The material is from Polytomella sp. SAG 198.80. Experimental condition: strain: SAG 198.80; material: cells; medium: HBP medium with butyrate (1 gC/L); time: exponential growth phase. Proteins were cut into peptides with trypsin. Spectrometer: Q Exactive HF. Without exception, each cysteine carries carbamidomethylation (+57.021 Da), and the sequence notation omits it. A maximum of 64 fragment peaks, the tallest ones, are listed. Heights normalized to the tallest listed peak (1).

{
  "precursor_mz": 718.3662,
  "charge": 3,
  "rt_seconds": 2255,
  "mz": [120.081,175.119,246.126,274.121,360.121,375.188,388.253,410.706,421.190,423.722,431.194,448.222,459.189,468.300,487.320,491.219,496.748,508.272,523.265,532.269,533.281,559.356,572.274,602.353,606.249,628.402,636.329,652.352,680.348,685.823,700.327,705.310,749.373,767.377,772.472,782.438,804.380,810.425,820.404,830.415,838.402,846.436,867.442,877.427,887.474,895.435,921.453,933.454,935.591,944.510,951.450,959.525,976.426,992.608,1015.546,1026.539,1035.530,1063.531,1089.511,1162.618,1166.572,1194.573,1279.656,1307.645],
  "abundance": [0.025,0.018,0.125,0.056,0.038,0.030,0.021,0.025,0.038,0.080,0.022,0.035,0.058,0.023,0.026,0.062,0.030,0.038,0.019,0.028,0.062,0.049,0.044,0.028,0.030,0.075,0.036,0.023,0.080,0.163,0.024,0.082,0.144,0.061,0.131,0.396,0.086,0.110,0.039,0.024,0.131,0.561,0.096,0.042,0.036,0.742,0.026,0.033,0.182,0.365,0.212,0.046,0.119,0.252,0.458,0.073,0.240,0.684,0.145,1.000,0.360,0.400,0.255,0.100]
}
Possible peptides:
1. RVYNFSAGPAMLPM[Oxidation]DVLQK, probability 99%
Mods: oxidation on M14
Calculated monoisotopic mass: 2152.0809 Da
Mass error: -1.9 ppm
Neutral mass: 2152.077 Da
Order not fixed by the main ion series: R1-N4, A7-G8, L17-K19
Assigned peaks:
120.081 b2-NH3 2+
360.121 PM[Oxidation]D internal
375.188 b6-H2O 2+
388.253 y3
410.706 b7-H2O 2+
423.722 y7 2+
448.222 b8 2+
459.189 PM[Oxidation]DV internal
487.320 y4
496.748 b9 2+
523.265 b10-H2O 2+
532.269 b10 2+
533.281 b4
572.274 PM[Oxidation]DVL internal
602.353 y5
652.352 a5
680.348 b5
700.327 PM[Oxidation]DVLQ internal
749.373 y6
767.377 b6
782.438 y7-CH4SO
820.404 b7-H2O
846.436 y7
867.442 a8
877.427 b8-H2O
895.435 b8
959.525 y8
1035.530 a10
1063.531 b10
1166.572 a11
1194.573 b11
1279.656 a12
1307.645 b12